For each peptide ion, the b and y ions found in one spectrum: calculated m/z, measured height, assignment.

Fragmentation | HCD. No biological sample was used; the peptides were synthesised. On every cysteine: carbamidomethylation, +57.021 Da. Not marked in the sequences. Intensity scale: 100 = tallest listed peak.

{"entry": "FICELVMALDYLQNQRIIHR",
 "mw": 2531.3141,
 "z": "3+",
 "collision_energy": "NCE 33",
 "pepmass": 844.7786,
 "ms2": [
  {"mz": 175.119, "RelativeIntensity": 24, "ion": "y1"},
  {"mz": 261.160, "RelativeIntensity": 18, "ion": "b2"},
  {"mz": 421.190, "RelativeIntensity": 16, "ion": "b3"},
  {"mz": 550.233, "RelativeIntensity": 20, "ion": "b4"},
  {"mz": 670.881, "RelativeIntensity": 40, "ion": "y10++"},
  {"mz": 728.394, "RelativeIntensity": 8, "ion": "y11++"},
  {"mz": 784.936, "RelativeIntensity": 17, "ion": "y12++"},
  {"mz": 820.455, "RelativeIntensity": 36, "ion": "y13++"},
  {"mz": 885.975, "RelativeIntensity": 100, "ion": "y14++"},
  {"mz": 935.509, "RelativeIntensity": 65, "ion": "y15++"},
  {"mz": 992.051, "RelativeIntensity": 39, "ion": "y16++"},
  {"mz": 1056.573, "RelativeIntensity": 32, "ion": "y17++"},
  {"mz": 1136.588, "RelativeIntensity": 84, "ion": "y18++"}
]}

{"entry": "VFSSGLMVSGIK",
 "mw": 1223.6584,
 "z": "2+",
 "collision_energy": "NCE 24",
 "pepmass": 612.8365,
 "ms2": [
  {"mz": 147.113, "RelativeIntensity": 3, "ion": "y1"},
  {"mz": 247.144, "RelativeIntensity": 37, "ion": "b2"},
  {"mz": 260.197, "RelativeIntensity": 1, "ion": "y2"},
  {"mz": 317.218, "RelativeIntensity": 2, "ion": "y3"},
  {"mz": 334.176, "RelativeIntensity": 7, "ion": "b3"},
  {"mz": 404.250, "RelativeIntensity": 5, "ion": "y4"},
  {"mz": 421.208, "RelativeIntensity": 1, "ion": "b4"},
  {"mz": 446.252, "RelativeIntensity": 1, "ion": "y9++"},
  {"mz": 478.230, "RelativeIntensity": 1, "ion": "b5"},
  {"mz": 489.768, "RelativeIntensity": 2, "ion": "y10++"},
  {"mz": 503.319, "RelativeIntensity": 4, "ion": "y5"},
  {"mz": 563.302, "RelativeIntensity": 8, "ion": "y11++"},
  {"mz": 591.314, "RelativeIntensity": 2, "ion": "b6"},
  {"mz": 634.359, "RelativeIntensity": 9, "ion": "y6"},
  {"mz": 722.354, "RelativeIntensity": 1, "ion": "b7"},
  {"mz": 747.443, "RelativeIntensity": 5, "ion": "y7"},
  {"mz": 804.465, "RelativeIntensity": 14, "ion": "y8"},
  {"mz": 821.423, "RelativeIntensity": 1, "ion": "b8"},
  {"mz": 891.497, "RelativeIntensity": 18, "ion": "y9"},
  {"mz": 965.476, "RelativeIntensity": 1, "ion": "b10"},
  {"mz": 978.529, "RelativeIntensity": 100, "ion": "y10"},
  {"mz": 1078.560, "RelativeIntensity": 1, "ion": "b11"},
  {"mz": 1125.597, "RelativeIntensity": 9, "ion": "y11"}
]}

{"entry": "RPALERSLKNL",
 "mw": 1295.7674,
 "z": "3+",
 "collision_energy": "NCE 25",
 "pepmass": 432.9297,
 "ms2": [
  {"mz": 132.102, "RelativeIntensity": 8, "ion": "y1"},
  {"mz": 246.145, "RelativeIntensity": 10, "ion": "y2"},
  {"mz": 254.161, "RelativeIntensity": 1, "ion": "b2"},
  {"mz": 325.198, "RelativeIntensity": 2, "ion": "b3"},
  {"mz": 362.217, "RelativeIntensity": 3, "ion": "b6++"},
  {"mz": 365.732, "RelativeIntensity": 3, "ion": "y6++"},
  {"mz": 405.733, "RelativeIntensity": 2, "ion": "b7++"},
  {"mz": 438.282, "RelativeIntensity": 1, "ion": "b4"},
  {"mz": 462.275, "RelativeIntensity": 10, "ion": "b8++"},
  {"mz": 522.314, "RelativeIntensity": 2, "ion": "y9++"},
  {"mz": 526.322, "RelativeIntensity": 100, "ion": "b9++"},
  {"mz": 567.325, "RelativeIntensity": 3, "ion": "b5"},
  {"mz": 570.840, "RelativeIntensity": 7, "ion": "y10++"},
  {"mz": 583.344, "RelativeIntensity": 33, "ion": "b10++"}
]}

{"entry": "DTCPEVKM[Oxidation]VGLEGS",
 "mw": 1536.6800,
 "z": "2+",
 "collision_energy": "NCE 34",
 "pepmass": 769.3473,
 "ms2": [
  {"mz": 106.050, "RelativeIntensity": 89, "ion": "y1"},
  {"mz": 163.071, "RelativeIntensity": 55, "ion": "y2"},
  {"mz": 217.082, "RelativeIntensity": 65, "ion": "b2"},
  {"mz": 292.114, "RelativeIntensity": 44, "ion": "y3"},
  {"mz": 377.113, "RelativeIntensity": 100, "ion": "b3"},
  {"mz": 462.219, "RelativeIntensity": 10, "ion": "y5"},
  {"mz": 489.207, "RelativeIntensity": 12, "ion": "b8++"},
  {"mz": 561.288, "RelativeIntensity": 19, "ion": "y6"},
  {"mz": 567.252, "RelativeIntensity": 20, "ion": "b10++"},
  {"mz": 581.295, "RelativeIntensity": 37, "ion": "y11++"},
  {"mz": 603.208, "RelativeIntensity": 33, "ion": "b5"},
  {"mz": 702.276, "RelativeIntensity": 31, "ion": "b6"},
  {"mz": 708.323, "RelativeIntensity": 10, "ion": "y7"},
  {"mz": 830.371, "RelativeIntensity": 8, "ion": "b7"},
  {"mz": 836.418, "RelativeIntensity": 45, "ion": "y8"},
  {"mz": 977.407, "RelativeIntensity": 30, "ion": "b8"},
  {"mz": 1064.529, "RelativeIntensity": 7, "ion": "y10"},
  {"mz": 1076.475, "RelativeIntensity": 19, "ion": "b9"},
  {"mz": 1133.497, "RelativeIntensity": 35, "ion": "b10"},
  {"mz": 1161.582, "RelativeIntensity": 71, "ion": "y11"}
]}

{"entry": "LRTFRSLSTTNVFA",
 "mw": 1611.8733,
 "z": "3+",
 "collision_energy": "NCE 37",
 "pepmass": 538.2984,
 "ms2": [
  {"mz": 237.123, "RelativeIntensity": 14, "ion": "y2"},
  {"mz": 481.283, "RelativeIntensity": 2, "ion": "b8++"},
  {"mz": 531.806, "RelativeIntensity": 4, "ion": "b9++"},
  {"mz": 582.330, "RelativeIntensity": 9, "ion": "b10++"},
  {"mz": 639.352, "RelativeIntensity": 100, "ion": "b11++"},
  {"mz": 688.886, "RelativeIntensity": 11, "ion": "b12++"},
  {"mz": 762.420, "RelativeIntensity": 1, "ion": "b13++"},
  {"mz": 1277.696, "RelativeIntensity": 2, "ion": "b11"}
]}

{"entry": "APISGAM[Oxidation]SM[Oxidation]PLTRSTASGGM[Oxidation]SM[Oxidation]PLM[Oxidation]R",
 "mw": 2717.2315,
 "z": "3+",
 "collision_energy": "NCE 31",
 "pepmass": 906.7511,
 "ms2": [
  {"mz": 169.097, "RelativeIntensity": 100, "ion": "b2"},
  {"mz": 175.119, "RelativeIntensity": 7, "ion": "y1"},
  {"mz": 282.181, "RelativeIntensity": 31, "ion": "b3"},
  {"mz": 322.154, "RelativeIntensity": 2, "ion": "y2"},
  {"mz": 369.213, "RelativeIntensity": 30, "ion": "b4"},
  {"mz": 426.235, "RelativeIntensity": 12, "ion": "b5"},
  {"mz": 485.711, "RelativeIntensity": 2, "ion": "y8++"},
  {"mz": 497.272, "RelativeIntensity": 13, "ion": "b6"},
  {"mz": 532.291, "RelativeIntensity": 12, "ion": "y4"},
  {"mz": 593.257, "RelativeIntensity": 3, "ion": "y11++"},
  {"mz": 644.307, "RelativeIntensity": 11, "ion": "b7"},
  {"mz": 679.327, "RelativeIntensity": 2, "ion": "y5"},
  {"mz": 731.339, "RelativeIntensity": 3, "ion": "b8"},
  {"mz": 765.347, "RelativeIntensity": 5, "ion": "y14++"},
  {"mz": 766.359, "RelativeIntensity": 6, "ion": "y6"},
  {"mz": 767.374, "RelativeIntensity": 5, "ion": "b15++"},
  {"mz": 802.892, "RelativeIntensity": 3, "ion": "b16++"},
  {"mz": 815.871, "RelativeIntensity": 7, "ion": "y15++"},
  {"mz": 872.413, "RelativeIntensity": 3, "ion": "y16++"},
  {"mz": 874.919, "RelativeIntensity": 3, "ion": "b18++"},
  {"mz": 878.375, "RelativeIntensity": 8, "ion": "b9"},
  {"mz": 920.939, "RelativeIntensity": 26, "ion": "y17++"},
  {"mz": 994.457, "RelativeIntensity": 6, "ion": "y18++"},
  {"mz": 1027.437, "RelativeIntensity": 4, "ion": "y9"},
  {"mz": 1037.973, "RelativeIntensity": 13, "ion": "y19++"},
  {"mz": 1147.009, "RelativeIntensity": 8, "ion": "y21++"},
  {"mz": 1175.520, "RelativeIntensity": 11, "ion": "y22++"},
  {"mz": 1185.506, "RelativeIntensity": 4, "ion": "y11"},
  {"mz": 1219.036, "RelativeIntensity": 22, "ion": "y23++"},
  {"mz": 1275.578, "RelativeIntensity": 6, "ion": "y24++"}
]}

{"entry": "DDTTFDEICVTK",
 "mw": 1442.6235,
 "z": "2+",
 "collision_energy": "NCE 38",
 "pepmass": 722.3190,
 "ms2": [
  {"mz": 147.113, "RelativeIntensity": 26, "ion": "y1"},
  {"mz": 231.061, "RelativeIntensity": 100, "ion": "b2"},
  {"mz": 248.160, "RelativeIntensity": 70, "ion": "y2"},
  {"mz": 332.109, "RelativeIntensity": 22, "ion": "b3"},
  {"mz": 347.229, "RelativeIntensity": 35, "ion": "y3"},
  {"mz": 433.157, "RelativeIntensity": 3, "ion": "b4"},
  {"mz": 507.260, "RelativeIntensity": 89, "ion": "y4"},
  {"mz": 620.344, "RelativeIntensity": 39, "ion": "y5"},
  {"mz": 749.386, "RelativeIntensity": 29, "ion": "y6"},
  {"mz": 864.413, "RelativeIntensity": 58, "ion": "y7"},
  {"mz": 1011.482, "RelativeIntensity": 47, "ion": "y8"},
  {"mz": 1112.529, "RelativeIntensity": 14, "ion": "y9"}
]}

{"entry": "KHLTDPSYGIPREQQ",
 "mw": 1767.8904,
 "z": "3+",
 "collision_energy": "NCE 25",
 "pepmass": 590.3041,
 "ms2": [
  {"mz": 147.076, "RelativeIntensity": 6, "ion": "y1"},
  {"mz": 266.161, "RelativeIntensity": 1, "ion": "b2"},
  {"mz": 298.164, "RelativeIntensity": 1, "ion": "b5++"},
  {"mz": 329.169, "RelativeIntensity": 15, "ion": "y5++"},
  {"mz": 346.690, "RelativeIntensity": 1, "ion": "b6++"},
  {"mz": 379.245, "RelativeIntensity": 2, "ion": "b3"},
  {"mz": 385.711, "RelativeIntensity": 2, "ion": "y6++"},
  {"mz": 390.206, "RelativeIntensity": 5, "ion": "b7++"},
  {"mz": 414.222, "RelativeIntensity": 1, "ion": "y7++"},
  {"mz": 471.738, "RelativeIntensity": 12, "ion": "b8++"},
  {"mz": 480.293, "RelativeIntensity": 1, "ion": "b4"},
  {"mz": 495.754, "RelativeIntensity": 3, "ion": "y8++"},
  {"mz": 500.248, "RelativeIntensity": 35, "ion": "b9++"},
  {"mz": 556.790, "RelativeIntensity": 36, "ion": "b10++"},
  {"mz": 560.279, "RelativeIntensity": 1, "ion": "y4"},
  {"mz": 587.796, "RelativeIntensity": 6, "ion": "y10++"},
  {"mz": 595.320, "RelativeIntensity": 7, "ion": "b5"},
  {"mz": 657.331, "RelativeIntensity": 100, "ion": "y5"},
  {"mz": 747.889, "RelativeIntensity": 2, "ion": "b13++"},
  {"mz": 770.416, "RelativeIntensity": 3, "ion": "y6"},
  {"mz": 779.405, "RelativeIntensity": 7, "ion": "b7"},
  {"mz": 811.918, "RelativeIntensity": 10, "ion": "b14++"},
  {"mz": 820.905, "RelativeIntensity": 1, "ion": "y14++"},
  {"mz": 827.437, "RelativeIntensity": 21, "ion": "y7"},
  {"mz": 942.468, "RelativeIntensity": 4, "ion": "b8"},
  {"mz": 990.500, "RelativeIntensity": 4, "ion": "y8"},
  {"mz": 999.489, "RelativeIntensity": 28, "ion": "b9"},
  {"mz": 1112.573, "RelativeIntensity": 7, "ion": "b10"}
]}

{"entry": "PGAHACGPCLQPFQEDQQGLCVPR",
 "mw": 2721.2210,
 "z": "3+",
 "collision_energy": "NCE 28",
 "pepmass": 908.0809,
 "ms2": [
  {"mz": 155.081, "RelativeIntensity": 1, "ion": "b2"},
  {"mz": 175.119, "RelativeIntensity": 5, "ion": "y1"},
  {"mz": 226.119, "RelativeIntensity": 3, "ion": "b3"},
  {"mz": 272.172, "RelativeIntensity": 64, "ion": "y2"},
  {"mz": 326.137, "RelativeIntensity": 1, "ion": "b7++"},
  {"mz": 363.178, "RelativeIntensity": 7, "ion": "b4"},
  {"mz": 371.240, "RelativeIntensity": 17, "ion": "y3"},
  {"mz": 374.663, "RelativeIntensity": 4, "ion": "b8++"},
  {"mz": 434.215, "RelativeIntensity": 11, "ion": "b5"},
  {"mz": 454.679, "RelativeIntensity": 39, "ion": "b9++"},
  {"mz": 511.221, "RelativeIntensity": 19, "ion": "b10++"},
  {"mz": 531.271, "RelativeIntensity": 24, "ion": "y4"},
  {"mz": 575.250, "RelativeIntensity": 54, "ion": "b11++"},
  {"mz": 594.245, "RelativeIntensity": 13, "ion": "b6"},
  {"mz": 623.776, "RelativeIntensity": 5, "ion": "b12++"},
  {"mz": 644.355, "RelativeIntensity": 9, "ion": "y5"},
  {"mz": 651.267, "RelativeIntensity": 11, "ion": "b7"},
  {"mz": 665.314, "RelativeIntensity": 5, "ion": "y11++"},
  {"mz": 697.311, "RelativeIntensity": 7, "ion": "b13++"},
  {"mz": 701.376, "RelativeIntensity": 49, "ion": "y6"},
  {"mz": 738.849, "RelativeIntensity": 2, "ion": "y12++"},
  {"mz": 748.320, "RelativeIntensity": 2, "ion": "b8"},
  {"mz": 761.340, "RelativeIntensity": 7, "ion": "b14++"},
  {"mz": 787.375, "RelativeIntensity": 66, "ion": "y13++"},
  {"mz": 825.861, "RelativeIntensity": 7, "ion": "b15++"},
  {"mz": 829.435, "RelativeIntensity": 21, "ion": "y7"},
  {"mz": 851.404, "RelativeIntensity": 4, "ion": "y14++"},
  {"mz": 883.375, "RelativeIntensity": 6, "ion": "b16++"},
  {"mz": 907.946, "RelativeIntensity": 16, "ion": "y15++"},
  {"mz": 947.404, "RelativeIntensity": 4, "ion": "b17++"},
  {"mz": 957.493, "RelativeIntensity": 23, "ion": "y8"},
  {"mz": 1011.433, "RelativeIntensity": 5, "ion": "b18++"},
  {"mz": 1021.434, "RelativeIntensity": 31, "ion": "b10"},
  {"mz": 1039.944, "RelativeIntensity": 3, "ion": "b19++"},
  {"mz": 1072.520, "RelativeIntensity": 29, "ion": "y9"},
  {"mz": 1096.486, "RelativeIntensity": 3, "ion": "b20++"},
  {"mz": 1149.493, "RelativeIntensity": 100, "ion": "b11"},
  {"mz": 1176.501, "RelativeIntensity": 3, "ion": "b21++"},
  {"mz": 1201.563, "RelativeIntensity": 33, "ion": "y10"},
  {"mz": 1226.036, "RelativeIntensity": 2, "ion": "b22++"},
  {"mz": 1329.622, "RelativeIntensity": 21, "ion": "y11"},
  {"mz": 1393.614, "RelativeIntensity": 6, "ion": "b13"},
  {"mz": 1476.690, "RelativeIntensity": 8, "ion": "y12"},
  {"mz": 1521.673, "RelativeIntensity": 3, "ion": "b14"},
  {"mz": 1573.743, "RelativeIntensity": 43, "ion": "y13"},
  {"mz": 1650.715, "RelativeIntensity": 2, "ion": "b15"}
]}

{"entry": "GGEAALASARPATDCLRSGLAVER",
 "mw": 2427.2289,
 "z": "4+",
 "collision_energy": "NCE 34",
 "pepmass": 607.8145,
 "ms2": [
  {"mz": 115.050, "RelativeIntensity": 14, "ion": "b2"},
  {"mz": 175.119, "RelativeIntensity": 31, "ion": "y1"},
  {"mz": 244.093, "RelativeIntensity": 21, "ion": "b3"},
  {"mz": 315.130, "RelativeIntensity": 9, "ion": "b4"},
  {"mz": 386.167, "RelativeIntensity": 6, "ion": "b5"},
  {"mz": 474.267, "RelativeIntensity": 3, "ion": "y4"},
  {"mz": 499.251, "RelativeIntensity": 3, "ion": "b6"},
  {"mz": 570.288, "RelativeIntensity": 3, "ion": "b7"},
  {"mz": 577.302, "RelativeIntensity": 2, "ion": "b13++"},
  {"mz": 580.814, "RelativeIntensity": 29, "ion": "y10++"},
  {"mz": 591.313, "RelativeIntensity": 7, "ion": "y16+++"},
  {"mz": 620.323, "RelativeIntensity": 38, "ion": "y17+++"},
  {"mz": 638.327, "RelativeIntensity": 10, "ion": "y11++"},
  {"mz": 644.002, "RelativeIntensity": 88, "ion": "y18+++"},
  {"mz": 681.697, "RelativeIntensity": 90, "ion": "y19+++"},
  {"mz": 688.851, "RelativeIntensity": 2, "ion": "y12++"},
  {"mz": 705.376, "RelativeIntensity": 100, "ion": "y20+++"},
  {"mz": 724.370, "RelativeIntensity": 4, "ion": "y13++"},
  {"mz": 729.055, "RelativeIntensity": 88, "ion": "y21+++"},
  {"mz": 731.405, "RelativeIntensity": 9, "ion": "y7"},
  {"mz": 771.372, "RelativeIntensity": 3, "ion": "b16++"},
  {"mz": 772.069, "RelativeIntensity": 12, "ion": "y22+++"},
  {"mz": 772.896, "RelativeIntensity": 22, "ion": "y14++"},
  {"mz": 921.450, "RelativeIntensity": 5, "ion": "b19++"},
  {"mz": 929.981, "RelativeIntensity": 2, "ion": "y17++"}
]}